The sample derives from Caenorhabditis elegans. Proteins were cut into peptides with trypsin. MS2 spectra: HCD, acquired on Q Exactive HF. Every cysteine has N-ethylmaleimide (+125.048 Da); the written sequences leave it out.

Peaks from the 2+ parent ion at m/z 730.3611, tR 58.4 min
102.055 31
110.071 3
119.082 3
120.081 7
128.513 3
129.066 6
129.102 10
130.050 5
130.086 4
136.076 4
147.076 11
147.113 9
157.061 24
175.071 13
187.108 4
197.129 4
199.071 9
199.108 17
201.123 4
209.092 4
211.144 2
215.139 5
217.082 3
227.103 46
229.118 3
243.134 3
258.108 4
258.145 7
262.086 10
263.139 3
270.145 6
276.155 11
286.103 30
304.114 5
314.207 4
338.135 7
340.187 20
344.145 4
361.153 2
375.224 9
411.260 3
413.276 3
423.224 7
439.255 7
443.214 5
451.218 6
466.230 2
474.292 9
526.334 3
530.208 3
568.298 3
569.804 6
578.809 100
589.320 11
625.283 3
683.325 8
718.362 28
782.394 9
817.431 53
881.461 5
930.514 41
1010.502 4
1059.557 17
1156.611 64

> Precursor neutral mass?
1458.708 Da, from (m/z − 1.00728) × 2.

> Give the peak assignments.
578.809 y10++, 1156.611 y10, 817.431 y7, 227.103 internal-EP, 930.514 y8, 102.055 imm(E), 286.103 b3-H2O, 718.362 y6, 157.061 b2-H2O, 340.187 internal-PEI, 1059.557 y9, 199.108 internal-EP-CO, 175.071 b2, 147.076 a2, 589.320 y5, 276.155 y2, 129.102 y1-H2O, 375.224 y3, 474.292 y4, 199.071 internal-SE-H2O, 147.113 y1, 683.325 internal-PEIVED, 258.145 y2-H2O, 439.255 internal-PEIV, 569.804 y10-H2O++, 304.114 b3, 215.139 internal-EI-CO, 443.214 internal-VEDV, 201.123 internal-VE-CO, 130.086 y1-NH3, 209.092 internal-EP-H2O, 344.145 internal-VED, 243.134 internal-EI, 229.118 internal-VE, 530.208 b5, 568.298 internal-PEIVE, 217.082 internal-SE, 625.283 b6-H2O

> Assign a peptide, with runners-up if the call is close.
SSEPEIVEDVVEK [very high]

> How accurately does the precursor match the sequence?
Against the calculated m/z of 730.3618, the error is -0.9 ppm.

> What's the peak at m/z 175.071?
Assignment for m/z 175.071: b2, i.e. the first 2 residues (SS), charge 1+.

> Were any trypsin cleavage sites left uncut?
Missed cleavages: none.

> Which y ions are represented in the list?
y1, y2, y3, y4, y5, y6, y7, y8, y9 and y10.